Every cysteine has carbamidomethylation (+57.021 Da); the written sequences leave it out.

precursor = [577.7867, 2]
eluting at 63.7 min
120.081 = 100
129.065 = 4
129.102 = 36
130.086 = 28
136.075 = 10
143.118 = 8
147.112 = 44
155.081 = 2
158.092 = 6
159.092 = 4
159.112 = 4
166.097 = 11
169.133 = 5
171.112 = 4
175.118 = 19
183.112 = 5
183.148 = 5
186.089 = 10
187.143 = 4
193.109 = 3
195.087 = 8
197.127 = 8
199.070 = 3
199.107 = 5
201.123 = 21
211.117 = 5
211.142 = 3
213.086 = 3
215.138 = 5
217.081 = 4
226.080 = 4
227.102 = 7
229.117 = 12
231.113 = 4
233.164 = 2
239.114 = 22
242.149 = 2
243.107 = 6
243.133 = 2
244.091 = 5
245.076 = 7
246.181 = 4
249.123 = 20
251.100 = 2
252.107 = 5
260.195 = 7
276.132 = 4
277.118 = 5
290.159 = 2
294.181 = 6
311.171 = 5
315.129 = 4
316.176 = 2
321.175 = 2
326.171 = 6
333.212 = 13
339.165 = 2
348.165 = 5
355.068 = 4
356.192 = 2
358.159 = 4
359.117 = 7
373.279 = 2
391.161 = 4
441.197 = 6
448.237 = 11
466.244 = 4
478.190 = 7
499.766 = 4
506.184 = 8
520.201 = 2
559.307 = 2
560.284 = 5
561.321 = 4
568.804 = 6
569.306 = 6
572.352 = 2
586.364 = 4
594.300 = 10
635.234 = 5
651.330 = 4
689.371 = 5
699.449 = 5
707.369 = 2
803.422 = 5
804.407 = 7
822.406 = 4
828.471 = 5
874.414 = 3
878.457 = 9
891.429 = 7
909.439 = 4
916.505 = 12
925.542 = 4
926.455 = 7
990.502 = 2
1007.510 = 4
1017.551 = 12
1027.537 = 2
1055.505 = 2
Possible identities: {"VEFQDELFK": "75%", "FEDENFILK": "5%"}
Precursor neutral mass: 1153.559 Da
Peak assignments, taking the likeliest candidate: 120.081 is immonium F; 147.112 is y1; 129.102 is y1-18; 130.086 is y1-17; 201.123 is a2; 229.117 is b2; 926.455 is y7; 294.181 is y2; 326.171 is y5^2+; 909.439 is y7-17; 651.330 is y5; 358.159 is internal DEL; 391.161 is internal FQD; 520.201 is internal EFQD; 1055.505 is y8
Apparently also in the isolation window: HTLNQIDSVK (2+, m/z 577.81): 239.114 is b2; 246.181 is y2; 333.212 is y3; 448.237 is y4; 561.321 is y5; 594.300 is b5; 803.422 is y7; 822.406 is b7; 916.505 is y8; 1017.551 is y9

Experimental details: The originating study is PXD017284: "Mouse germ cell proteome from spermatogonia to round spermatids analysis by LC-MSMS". The sample was taken from Mus musculus. Recorded for this sample: material: male germ cells; fraction: fraction 1. The digest was prepared with trypsin. How were the spectra acquired? On Q Exactive HF, using HCD.